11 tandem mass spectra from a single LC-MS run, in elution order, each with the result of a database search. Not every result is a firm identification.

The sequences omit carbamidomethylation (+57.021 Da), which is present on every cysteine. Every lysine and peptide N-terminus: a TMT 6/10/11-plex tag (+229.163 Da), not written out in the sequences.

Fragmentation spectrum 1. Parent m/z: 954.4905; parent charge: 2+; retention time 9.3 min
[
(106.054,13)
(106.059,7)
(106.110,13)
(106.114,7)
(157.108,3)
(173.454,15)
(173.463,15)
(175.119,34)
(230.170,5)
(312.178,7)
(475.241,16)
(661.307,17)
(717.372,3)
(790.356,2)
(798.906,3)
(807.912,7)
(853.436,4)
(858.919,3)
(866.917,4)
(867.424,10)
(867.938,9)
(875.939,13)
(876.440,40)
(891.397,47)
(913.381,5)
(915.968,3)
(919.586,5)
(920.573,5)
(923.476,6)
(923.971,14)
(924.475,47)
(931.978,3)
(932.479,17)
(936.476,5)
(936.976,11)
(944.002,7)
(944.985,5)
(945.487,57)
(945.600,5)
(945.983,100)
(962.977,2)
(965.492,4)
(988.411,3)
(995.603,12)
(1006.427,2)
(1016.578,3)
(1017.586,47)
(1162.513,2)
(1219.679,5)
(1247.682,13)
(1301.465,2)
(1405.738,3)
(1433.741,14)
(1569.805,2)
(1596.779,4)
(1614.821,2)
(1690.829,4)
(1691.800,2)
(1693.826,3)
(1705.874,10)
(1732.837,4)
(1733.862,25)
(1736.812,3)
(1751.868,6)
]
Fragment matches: no ion series assigned
Matches: none found

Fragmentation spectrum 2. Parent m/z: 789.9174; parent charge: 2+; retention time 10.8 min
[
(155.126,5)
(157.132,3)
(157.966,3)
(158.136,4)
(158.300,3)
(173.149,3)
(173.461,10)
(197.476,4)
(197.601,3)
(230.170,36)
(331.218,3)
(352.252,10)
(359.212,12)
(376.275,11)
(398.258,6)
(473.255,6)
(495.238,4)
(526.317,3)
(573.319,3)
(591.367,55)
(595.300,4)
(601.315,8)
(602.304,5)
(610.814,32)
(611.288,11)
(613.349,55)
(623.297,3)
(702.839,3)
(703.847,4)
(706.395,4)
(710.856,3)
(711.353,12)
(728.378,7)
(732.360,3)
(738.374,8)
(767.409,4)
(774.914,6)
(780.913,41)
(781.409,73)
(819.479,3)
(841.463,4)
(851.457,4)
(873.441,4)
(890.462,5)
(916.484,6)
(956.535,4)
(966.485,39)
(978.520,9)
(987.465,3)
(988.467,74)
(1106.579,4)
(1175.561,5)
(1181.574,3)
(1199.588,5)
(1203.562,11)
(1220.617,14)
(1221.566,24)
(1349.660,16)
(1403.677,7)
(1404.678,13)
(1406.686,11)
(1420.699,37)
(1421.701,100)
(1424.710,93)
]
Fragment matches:
m/z 376.275: y1 +K
m/z 591.367: y3 +SQ
m/z 728.378: y4 +D(+21.98)
m/z 841.463: y5 +L
m/z 978.520: y6 +H
m/z 1106.579: y7 +Q
m/z 1220.617: y8 +N
m/z 610.814: y8++
m/z 359.212: b1 +E
m/z 473.255: b2 +N
m/z 601.315: b3 +Q
m/z 738.374: b4 +H
m/z 851.457: b5 +L
m/z 988.467: b6 +D(+21.98)
m/z 1203.562: b8 +SQ
m/z 711.353: y4-NH3
m/z 602.304: y8-NH3++
m/z 331.218: a1
m/z 573.319: a3
m/z 1175.561: a8
m/z 780.913: p-H2O++
m/z 781.409: p-NH3++
m/z 230.170: intact tag
Matches:
1. ENQHLDSQK plus a sodium ion in place of a proton (+21.982 Da), site not determined [90%]
Taxon: Homo sapiens

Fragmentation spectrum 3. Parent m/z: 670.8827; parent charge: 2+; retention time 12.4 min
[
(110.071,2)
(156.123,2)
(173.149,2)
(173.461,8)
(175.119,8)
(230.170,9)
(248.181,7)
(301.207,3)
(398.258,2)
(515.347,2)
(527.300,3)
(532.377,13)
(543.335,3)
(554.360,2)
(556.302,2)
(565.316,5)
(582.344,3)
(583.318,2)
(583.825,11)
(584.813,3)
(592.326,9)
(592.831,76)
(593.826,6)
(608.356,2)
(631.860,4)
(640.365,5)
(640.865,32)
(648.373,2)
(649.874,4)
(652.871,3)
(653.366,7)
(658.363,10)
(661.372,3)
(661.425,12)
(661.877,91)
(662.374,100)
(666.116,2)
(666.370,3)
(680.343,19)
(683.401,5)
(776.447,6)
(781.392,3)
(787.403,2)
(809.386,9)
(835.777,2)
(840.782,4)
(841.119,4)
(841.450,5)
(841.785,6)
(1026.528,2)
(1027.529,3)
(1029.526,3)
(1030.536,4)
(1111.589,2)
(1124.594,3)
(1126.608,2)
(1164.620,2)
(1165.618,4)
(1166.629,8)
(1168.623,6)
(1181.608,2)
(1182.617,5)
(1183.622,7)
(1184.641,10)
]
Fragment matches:
m/z 175.119: y1 +R
m/z 532.377: y2 +K
m/z 661.425: y3 +E
m/z 776.447: y4 +D
m/z 301.207: b1 +A
m/z 565.316: b3 +IE(+21.98)
m/z 680.343: b4 +D
m/z 809.386: b5 +E
m/z 583.825: b6++ +K
m/z 515.347: y2-NH3
m/z 781.392: a5
m/z 661.877: p-H2O++
m/z 662.374: p-NH3++
m/z 230.170: intact tag
Matches:
1. AIEDEKR, carrying a sodium ion in place of a proton (+21.982 Da) at an undetermined site [90%]
Taxon: Homo sapiens

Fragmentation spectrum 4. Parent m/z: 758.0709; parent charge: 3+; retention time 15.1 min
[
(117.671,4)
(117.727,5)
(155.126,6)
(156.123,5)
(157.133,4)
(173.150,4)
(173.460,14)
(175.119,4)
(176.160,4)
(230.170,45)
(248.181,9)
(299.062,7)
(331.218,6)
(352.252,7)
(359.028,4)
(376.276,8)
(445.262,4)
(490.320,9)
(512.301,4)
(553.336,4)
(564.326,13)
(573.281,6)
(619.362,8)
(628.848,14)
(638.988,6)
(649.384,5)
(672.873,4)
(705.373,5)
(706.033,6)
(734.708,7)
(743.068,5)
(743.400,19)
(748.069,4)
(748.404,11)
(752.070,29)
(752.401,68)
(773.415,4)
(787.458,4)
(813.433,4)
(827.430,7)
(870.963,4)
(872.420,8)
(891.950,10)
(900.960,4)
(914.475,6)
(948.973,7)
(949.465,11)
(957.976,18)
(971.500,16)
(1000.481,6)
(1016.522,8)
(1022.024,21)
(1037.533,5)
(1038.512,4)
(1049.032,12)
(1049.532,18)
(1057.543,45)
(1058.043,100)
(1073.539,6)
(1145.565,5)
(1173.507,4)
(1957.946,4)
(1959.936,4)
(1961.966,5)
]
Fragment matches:
m/z 376.276: y1 +K
m/z 490.320: y2 +N
m/z 619.362: y3 +E
m/z 748.404: y4 +E
m/z 553.336: y5++ +K
m/z 628.848: y6++ +E(+21.98)
m/z 870.963: y10++
m/z 914.475: y11++ +S
m/z 971.500: y12++ +N
m/z 331.218: b1 +T
m/z 445.262: b2 +N
m/z 1016.522: b7
m/z 827.430: b10++ +E(+21.98)KE
m/z 891.950: b11++ +E
m/z 948.973: b12++ +N
m/z 752.070: p-H2O+++
m/z 752.401: p-NH3+++
m/z 230.170: intact tag
Matches:
1. TNSLQNEEKEENK plus a sodium ion in place of a proton (+21.982 Da), site not determined [90%]
Taxon: Homo sapiens

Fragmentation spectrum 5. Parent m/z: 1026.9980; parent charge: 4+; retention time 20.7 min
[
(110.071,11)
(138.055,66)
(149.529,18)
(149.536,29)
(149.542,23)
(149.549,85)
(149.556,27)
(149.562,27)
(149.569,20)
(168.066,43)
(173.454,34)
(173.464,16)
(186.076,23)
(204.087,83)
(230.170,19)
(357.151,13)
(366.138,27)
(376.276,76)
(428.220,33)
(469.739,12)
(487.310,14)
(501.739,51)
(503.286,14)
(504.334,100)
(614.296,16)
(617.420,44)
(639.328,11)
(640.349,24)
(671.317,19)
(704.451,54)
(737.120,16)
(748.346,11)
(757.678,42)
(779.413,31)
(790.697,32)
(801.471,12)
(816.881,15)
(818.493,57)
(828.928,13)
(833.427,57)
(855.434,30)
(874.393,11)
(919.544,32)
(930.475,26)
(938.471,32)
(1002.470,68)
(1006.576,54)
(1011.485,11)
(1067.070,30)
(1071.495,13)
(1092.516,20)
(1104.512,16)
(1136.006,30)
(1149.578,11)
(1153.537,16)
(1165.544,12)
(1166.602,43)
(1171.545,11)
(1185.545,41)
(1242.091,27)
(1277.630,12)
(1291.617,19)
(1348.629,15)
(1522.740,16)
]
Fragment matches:
m/z 376.276: y1 +K
m/z 504.334: y2 +Q
m/z 617.420: y3 +L
m/z 704.451: y4 +S
m/z 818.493: y5 +N
m/z 919.544: y6 +T
m/z 1006.576: y7 +S
m/z 1166.602: y8 +C
m/z 1522.740: y11 +NNQ
m/z 503.286: b2 +CI
m/z 640.349: b3 +H
m/z 855.434: b6 +SGA
m/z 428.220: b6++
m/z 1002.470: b7 +M(+15.99)
m/z 501.739: b7++
m/z 614.296: b9++ +PQ
m/z 671.317: b10++ +N
m/z 816.881: b12++ +YQ
m/z 874.393: b13++ +D
m/z 1071.495: b17++
m/z 1136.006: b18++ +E
m/z 757.678: b18+++
m/z 1185.545: b19++ +V
m/z 790.697: b19+++
m/z 1242.091: b20++ +I
m/z 1291.617: b21++ +V
m/z 1348.629: b22++ +N
m/z 487.310: y2-NH3
m/z 801.471: y5-NH3
m/z 1149.578: y8-NH3
m/z 1277.630: y9-NH3
m/z 639.328: y9-NH3++
m/z 938.471: b7-CH4SO
m/z 357.151: int(NNQ)
m/z 110.071: imm. H
m/z 230.170: intact tag
Matches:
1. CIHSGAM(+15.99)PQNYQDSLGHEVIVNNQCSTNSLQK at M+1 [85%]
2. CIHSGAM(+15.99)PQNYQDSLGHEVIVNN(+0.98)QCSTNSLQK [5%]
Molecular formula: C165[13C]8H277N49[15N]2O58S3
Taxon: Homo sapiens
Residues the ladder does not order: C1-I2, S4-A6, P8-Q9, Y11-Q12, S14-H17, N23-Q24

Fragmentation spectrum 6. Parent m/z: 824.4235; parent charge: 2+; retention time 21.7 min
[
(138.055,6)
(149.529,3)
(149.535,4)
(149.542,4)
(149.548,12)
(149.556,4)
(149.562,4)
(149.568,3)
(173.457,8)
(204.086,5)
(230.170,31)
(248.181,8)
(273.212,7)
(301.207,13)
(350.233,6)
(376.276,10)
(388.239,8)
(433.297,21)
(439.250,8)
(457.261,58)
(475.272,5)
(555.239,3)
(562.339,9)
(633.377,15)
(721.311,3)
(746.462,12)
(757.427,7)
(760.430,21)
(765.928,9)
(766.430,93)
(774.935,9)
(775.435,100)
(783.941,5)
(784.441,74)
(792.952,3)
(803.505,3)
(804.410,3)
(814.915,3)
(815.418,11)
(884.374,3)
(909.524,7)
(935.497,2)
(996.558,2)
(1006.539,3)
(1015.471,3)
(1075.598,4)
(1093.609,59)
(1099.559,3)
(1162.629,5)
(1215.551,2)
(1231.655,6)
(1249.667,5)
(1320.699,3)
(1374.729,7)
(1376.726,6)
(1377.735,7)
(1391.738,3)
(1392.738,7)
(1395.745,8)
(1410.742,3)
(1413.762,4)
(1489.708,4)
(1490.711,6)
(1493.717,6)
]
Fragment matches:
m/z 376.276: y1 +K
m/z 433.297: y2 +G
m/z 562.339: y3 +E
m/z 633.377: y4 +A
m/z 746.462: y5 +L
m/z 909.524: y6 +Y
m/z 996.558: y7 +S
m/z 1093.609: y8 +P
m/z 301.207: b1 +A
m/z 388.239: b2 +S
m/z 555.239: b3 +S(+79.97)
m/z 1015.471: b7
m/z 1215.551: b9 +AE
m/z 1075.598: y8-H2O
m/z 1162.629: y9-H3PO4
m/z 1249.667: y10-H3PO4
m/z 457.261: b3-H3PO4
m/z 721.311: b5-H2O
m/z 804.410: b6-H3PO4
m/z 884.374: b6-H2O
m/z 273.212: a1
m/z 775.435: p-H3PO4++
m/z 815.418: p-H2O++
m/z 230.170: intact tag
Matches:
1. ASS(+79.97)PSYLAEGK [99%]
Molecular formula: C64[13C]8H117N14[15N]2O25P
Mass error: +0.1 ppm
Taxon: Homo sapiens
Residues the ladder does not order: none

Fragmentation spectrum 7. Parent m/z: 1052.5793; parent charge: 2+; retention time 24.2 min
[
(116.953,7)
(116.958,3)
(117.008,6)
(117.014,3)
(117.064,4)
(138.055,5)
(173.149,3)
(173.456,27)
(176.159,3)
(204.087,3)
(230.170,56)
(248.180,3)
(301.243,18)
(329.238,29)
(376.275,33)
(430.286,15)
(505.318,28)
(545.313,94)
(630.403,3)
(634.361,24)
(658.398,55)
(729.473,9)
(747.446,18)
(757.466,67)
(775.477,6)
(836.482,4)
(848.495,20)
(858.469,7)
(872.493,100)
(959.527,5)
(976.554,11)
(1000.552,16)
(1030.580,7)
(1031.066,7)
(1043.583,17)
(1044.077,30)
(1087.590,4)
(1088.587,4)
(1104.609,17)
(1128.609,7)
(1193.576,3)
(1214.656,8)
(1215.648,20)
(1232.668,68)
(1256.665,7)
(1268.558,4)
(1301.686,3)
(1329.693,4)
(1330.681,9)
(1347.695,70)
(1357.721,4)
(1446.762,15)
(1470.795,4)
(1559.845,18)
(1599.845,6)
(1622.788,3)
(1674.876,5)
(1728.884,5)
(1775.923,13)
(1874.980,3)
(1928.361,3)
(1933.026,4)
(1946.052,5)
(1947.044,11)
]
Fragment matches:
m/z 376.275: y1 +K
m/z 505.318: y2 +E
m/z 634.361: y3 +E
m/z 747.446: y4 +L
m/z 848.495: y5 +T
m/z 976.554: y6 +Q
m/z 1104.609: y7 +Q
m/z 1232.668: y8 +Q
m/z 1347.695: y9 +N(+0.98)
m/z 1446.762: y10 +V
m/z 1559.845: y11 +L
m/z 1674.876: y12 +D
m/z 1775.923: y13 +T
m/z 329.238: b1 +V
m/z 430.286: b2 +T
m/z 545.313: b3 +D
m/z 658.398: b4 +L
m/z 757.466: b5 +V
m/z 872.493: b6 +N(+0.98)
m/z 1000.552: b7 +Q
m/z 1128.609: b8 +Q
m/z 1256.665: b9 +Q
m/z 1357.721: b10 +T
m/z 1470.795: b11 +L
m/z 1599.845: b12 +E
m/z 1728.884: b13 +E
m/z 959.527: y6-NH3
m/z 1087.590: y7-NH3
m/z 1214.656: y8-H2O
m/z 1215.648: y8-NH3
m/z 1329.693: y9-H2O
m/z 1330.681: y9-NH3
m/z 301.243: a1
m/z 630.403: a4
m/z 729.473: a5
m/z 1043.583: p-H2O++
m/z 1044.077: p-NH3++
m/z 230.170: intact tag
m/z 1088.587: y7-NH3 M+1
Matches:
1. VTDLVN(+0.98)QQQTLEEK [99%]
Molecular formula: C85[13C]8H156N20[15N]2O32
Mass error: -1.2 ppm
Taxon: Homo sapiens
Residues the ladder does not order: none

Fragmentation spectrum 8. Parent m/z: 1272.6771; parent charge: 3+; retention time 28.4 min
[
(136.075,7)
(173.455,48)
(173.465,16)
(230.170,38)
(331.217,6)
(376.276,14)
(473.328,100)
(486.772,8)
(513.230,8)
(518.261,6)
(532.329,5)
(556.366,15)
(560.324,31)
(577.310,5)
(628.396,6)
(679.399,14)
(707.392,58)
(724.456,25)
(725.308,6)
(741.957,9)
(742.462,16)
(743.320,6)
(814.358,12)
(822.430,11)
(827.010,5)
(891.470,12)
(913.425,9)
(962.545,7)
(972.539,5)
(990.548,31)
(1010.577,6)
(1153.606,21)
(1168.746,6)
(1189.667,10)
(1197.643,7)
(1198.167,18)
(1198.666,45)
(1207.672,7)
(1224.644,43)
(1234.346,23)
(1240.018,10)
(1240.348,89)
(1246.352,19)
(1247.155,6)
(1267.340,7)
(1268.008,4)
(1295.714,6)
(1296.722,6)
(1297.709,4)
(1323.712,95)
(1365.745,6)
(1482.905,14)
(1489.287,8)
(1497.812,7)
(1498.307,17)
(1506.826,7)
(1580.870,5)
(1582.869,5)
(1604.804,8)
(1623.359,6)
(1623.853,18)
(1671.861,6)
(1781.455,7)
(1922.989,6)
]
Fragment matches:
m/z 376.276: y1 +K
m/z 473.328: y2 +P
m/z 822.430: y5 +PAT(+79.97)
m/z 1580.870: y11
m/z 1247.155: y20++
m/z 331.217: b1 +T
m/z 560.324: b3 +TQ
m/z 707.392: b4 +F
m/z 891.470: b6 +PS
m/z 990.548: b7 +V
m/z 1153.606: b8 +Y
m/z 1224.644: b9 +A
m/z 1323.712: b10 +V
m/z 556.366: y3-H3PO4
m/z 724.456: y5-H3PO4
m/z 1168.746: y7-H3PO4
m/z 628.396: y8-H3PO4++
m/z 1506.826: y10-NH3
m/z 1482.905: y11-H3PO4
m/z 741.957: y11-H3PO4++
m/z 827.010: y13-H3PO4++
m/z 1198.167: y20-H3PO4++
m/z 972.539: b7-H2O
m/z 1489.287: b25-NH3++
m/z 1623.359: b28-H3PO4++
m/z 532.329: a3
m/z 679.399: a4
m/z 962.545: a7
m/z 1295.714: a10
m/z 1240.018: p-H3PO4+++
m/z 513.230: int(PGTEQ)
m/z 518.261: int(PSVYA)
m/z 136.075: imm. Y
m/z 230.170: intact tag
m/z 742.462: y11-H3PO4++ M+1
m/z 1198.666: y20-H3PO4++ M+1
m/z 1296.722: a10 M+1
m/z 1623.853: b28-H3PO4++ M+1
Matches:
1. TTQFPSVYAVPGTEQTEAVGGLSSKPAT(+79.97)PK [98%]
Molecular formula: C159[13C]12H275N37[15N]3O55P
Mass error: +2.4 ppm
Taxon: Homo sapiens
Residues the ladder does not order: T2-Q3, P5-S6, P11-V19, G20-K25, P26-T28

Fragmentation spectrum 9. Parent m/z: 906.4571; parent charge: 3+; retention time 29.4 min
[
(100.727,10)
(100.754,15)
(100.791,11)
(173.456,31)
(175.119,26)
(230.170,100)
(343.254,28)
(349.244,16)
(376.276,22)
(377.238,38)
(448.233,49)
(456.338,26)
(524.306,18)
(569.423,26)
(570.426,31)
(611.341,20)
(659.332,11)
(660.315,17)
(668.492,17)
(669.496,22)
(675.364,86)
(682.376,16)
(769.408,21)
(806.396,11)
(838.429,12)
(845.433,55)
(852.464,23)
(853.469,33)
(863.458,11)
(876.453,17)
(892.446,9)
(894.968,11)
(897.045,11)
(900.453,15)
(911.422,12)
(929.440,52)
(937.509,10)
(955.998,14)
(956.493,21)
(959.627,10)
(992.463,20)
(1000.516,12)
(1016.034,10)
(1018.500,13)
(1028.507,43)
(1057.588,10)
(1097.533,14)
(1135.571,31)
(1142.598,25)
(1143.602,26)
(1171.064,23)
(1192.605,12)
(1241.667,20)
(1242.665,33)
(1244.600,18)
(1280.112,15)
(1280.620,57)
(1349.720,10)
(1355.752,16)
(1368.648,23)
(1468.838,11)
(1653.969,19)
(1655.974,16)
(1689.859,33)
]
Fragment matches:
m/z 175.119: y1 +R
m/z 448.233: y3 +LC
m/z 660.315: y5 +PN(+0.98)
m/z 992.463: y8 +GQF
m/z 1349.720: y9 +K
m/z 675.364: y9++
m/z 1689.859: y13
m/z 845.433: y13++
m/z 894.968: y14++ +V
m/z 1018.500: y16++ +SC
m/z 1097.533: y18++ +SA
m/z 1171.064: y19++ +F
m/z 377.238: b1 +F
m/z 524.306: b2 +F
m/z 611.341: b3 +S
m/z 682.376: b4 +A
m/z 769.408: b5 +S
m/z 929.440: b6 +C
m/z 1028.507: b7 +V
m/z 1368.648: b11
m/z 863.458: b12++ +K
m/z 955.998: b14++ +GQ
m/z 1135.571: b17++ +FPN(+0.98)
m/z 911.422: b6-H2O
m/z 349.244: a1
m/z 1000.516: a7
m/z 900.453: p-H2O+++
m/z 230.170: intact tag
m/z 956.493: b14++ M+1
Matches:
1. FFSASCVPGADKGQFPN(+0.98)LCR [90%]
2. FFSASCVPGADKGQ(+0.98)FPNLCR [5%]
Molecular formula: C115[13C]8H187N29[15N]2O34S2
Mass error: -0.5 ppm
Taxon: Homo sapiens
Residues the ladder does not order: P8-D11, G13-Q14, P16-N17, L18-C19

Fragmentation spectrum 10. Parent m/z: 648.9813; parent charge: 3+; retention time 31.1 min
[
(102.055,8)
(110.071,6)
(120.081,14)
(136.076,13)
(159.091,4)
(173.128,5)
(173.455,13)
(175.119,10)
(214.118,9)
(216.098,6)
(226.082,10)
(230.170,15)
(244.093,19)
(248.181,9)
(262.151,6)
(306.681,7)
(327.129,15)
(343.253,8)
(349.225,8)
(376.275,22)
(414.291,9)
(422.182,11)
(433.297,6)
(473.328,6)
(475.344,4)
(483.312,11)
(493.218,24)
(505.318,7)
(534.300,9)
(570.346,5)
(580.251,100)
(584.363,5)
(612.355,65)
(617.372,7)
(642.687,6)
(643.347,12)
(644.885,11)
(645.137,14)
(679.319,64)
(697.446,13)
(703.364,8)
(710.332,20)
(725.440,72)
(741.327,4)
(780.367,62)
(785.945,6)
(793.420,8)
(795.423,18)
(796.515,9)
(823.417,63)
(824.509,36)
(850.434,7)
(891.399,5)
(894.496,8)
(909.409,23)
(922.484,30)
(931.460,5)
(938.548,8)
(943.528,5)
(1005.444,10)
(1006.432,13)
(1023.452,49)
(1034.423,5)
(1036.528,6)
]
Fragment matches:
m/z 175.119: y1 +R
m/z 262.151: y2 +S
m/z 422.182: y3 +C
m/z 493.218: y4 +A
m/z 580.251: y5 +S
m/z 679.319: y6 +V
m/z 780.367: y7 +T
m/z 909.409: y8 +E
m/z 1023.452: y9 +N
m/z 343.253: b1 +I
m/z 414.291: b2 +A
m/z 710.332: b4 +S(+79.97)E
m/z 823.417: b5 +L
m/z 922.484: b6 +V
m/z 1036.528: b7 +N
m/z 891.399: y8-H2O
m/z 1005.444: y9-H2O
m/z 1006.432: y9-NH3
m/z 483.312: b3-H3PO4
m/z 612.355: b4-H3PO4
m/z 725.440: b5-H3PO4
m/z 824.509: b6-H3PO4
m/z 938.548: b7-H3PO4
m/z 795.423: a5
m/z 894.496: a6
m/z 214.118: int(VN)
m/z 216.098: int(NE-CO)
m/z 226.082: int(NE-H2O)
m/z 244.093: int(NE)
m/z 102.055: imm. E
m/z 230.170: intact tag
Matches:
1. IAS(+79.97)ELVNETVSACSR [99%]
Molecular formula: C74[13C]4H135N21[15N]O31PS
Mass error: -0.3 ppm
Taxon: Homo sapiens
Residues the ladder does not order: S3-E4

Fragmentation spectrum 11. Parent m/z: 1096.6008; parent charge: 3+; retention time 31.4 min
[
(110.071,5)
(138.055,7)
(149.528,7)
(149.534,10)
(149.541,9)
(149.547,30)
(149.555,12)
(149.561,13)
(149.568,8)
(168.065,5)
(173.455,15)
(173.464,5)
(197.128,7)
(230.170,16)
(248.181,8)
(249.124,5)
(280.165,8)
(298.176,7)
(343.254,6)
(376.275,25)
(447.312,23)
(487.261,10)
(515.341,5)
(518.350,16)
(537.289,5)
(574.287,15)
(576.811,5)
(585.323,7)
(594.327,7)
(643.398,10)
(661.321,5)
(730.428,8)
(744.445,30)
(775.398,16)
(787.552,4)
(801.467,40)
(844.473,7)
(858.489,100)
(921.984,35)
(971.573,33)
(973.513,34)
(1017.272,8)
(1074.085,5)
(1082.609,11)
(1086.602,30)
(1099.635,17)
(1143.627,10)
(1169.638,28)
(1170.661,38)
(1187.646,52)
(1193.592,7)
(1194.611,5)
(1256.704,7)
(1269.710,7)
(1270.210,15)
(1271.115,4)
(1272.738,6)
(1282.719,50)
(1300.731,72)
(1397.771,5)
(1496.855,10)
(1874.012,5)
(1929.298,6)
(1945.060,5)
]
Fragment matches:
m/z 376.275: y1 +K
m/z 447.312: y2 +A
m/z 518.350: y3 +A
m/z 744.445: y5 +PE
m/z 801.467: y6 +G
m/z 858.489: y7 +G
m/z 971.573: y8 +L
m/z 1099.635: y9 +Q
m/z 1170.661: y10 +A
m/z 343.254: b1 +L
m/z 515.341: b3 +AT
m/z 643.398: b4 +Q
m/z 730.428: b5 +S
m/z 844.473: b6 +N
m/z 973.513: b7 +E
m/z 1086.602: b8 +I
m/z 1187.646: b9 +T
m/z 1300.731: b10 +I
m/z 1397.771: b11 +P
m/z 1496.855: b12 +V
m/z 1874.012: b15 +TFE
m/z 1082.609: y9-NH3
m/z 1169.638: b9-H2O
m/z 1282.719: b10-H2O
m/z 1272.738: a10
m/z 197.128: int(PV)
m/z 249.124: int(TF)
m/z 280.165: int(PVT-H2O)
m/z 298.176: int(PVT)
m/z 574.287: int(PVTFE)
m/z 661.321: int(PVTFES)
m/z 230.170: intact tag
Matches:
1. LATQSNEITIPVTFESRAQLGGPEAAK at M+1 [75%]
2. LATQSNEITIPVTFESRAQ(+0.98)LGGPEAAK [10%]
Taxon: Homo sapiens

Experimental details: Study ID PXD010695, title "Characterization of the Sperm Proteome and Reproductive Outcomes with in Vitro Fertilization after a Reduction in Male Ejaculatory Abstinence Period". Organism: Homo sapiens. Sample details: material: sperm from semen; clinical group: normal. The proteins underwent trypsin digestion. MS2 spectra: HCD, acquired on Orbitrap Fusion.